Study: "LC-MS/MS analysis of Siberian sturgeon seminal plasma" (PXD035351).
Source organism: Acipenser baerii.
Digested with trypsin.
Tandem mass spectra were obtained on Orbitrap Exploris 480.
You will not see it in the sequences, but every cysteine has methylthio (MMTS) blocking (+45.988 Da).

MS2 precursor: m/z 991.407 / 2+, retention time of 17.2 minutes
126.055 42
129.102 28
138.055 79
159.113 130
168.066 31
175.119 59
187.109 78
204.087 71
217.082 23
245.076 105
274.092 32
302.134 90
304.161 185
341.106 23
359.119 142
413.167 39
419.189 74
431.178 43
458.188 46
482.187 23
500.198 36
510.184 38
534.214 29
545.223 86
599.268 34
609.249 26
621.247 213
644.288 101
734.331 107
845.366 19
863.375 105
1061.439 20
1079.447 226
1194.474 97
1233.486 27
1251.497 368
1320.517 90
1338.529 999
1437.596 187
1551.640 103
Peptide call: SVDENVSGDSEEISDDER [almost certain]
Chemical formula: C76H120N22O40; Monoisotopic mass: 1980.8032 Da; From protein: Uncharacterized protein (EOD39_14006, A0A662YM29); Position in protein: 99-116; Observed mass: 1980.799 Da; Termini: one end was not made by the enzyme; Residues the ladder does not order: S1-V2, S10-E11
Peak annotations: 159.11 a2+ | 175.12 y1+ | 187.11 b2+ | 217.08 SE internal | 245.08 DE internal | 302.13 b3+ | 304.16 y2+ | 341.11 DEN-H2O internal | 359.12 DEN internal | 413.17 b4-H2O+ | 419.19 y3+ | 431.18 b4+ | 458.19 VDEN internal | 534.21 y4+ | 545.22 b5+ | 621.25 y5+ | 644.29 b6+ | 734.33 y6+ | 845.37 y7-H2O+ | 863.38 y7+ | 1061.44 y9-H2O+ | 1079.45 y9+ | 1194.47 y10+ | 1233.49 y11-H2O+ | 1251.50 y11+ | 1320.52 y12-H2O+ | 1338.53 y12+ | 1437.60 y13+ | 1551.64 y14+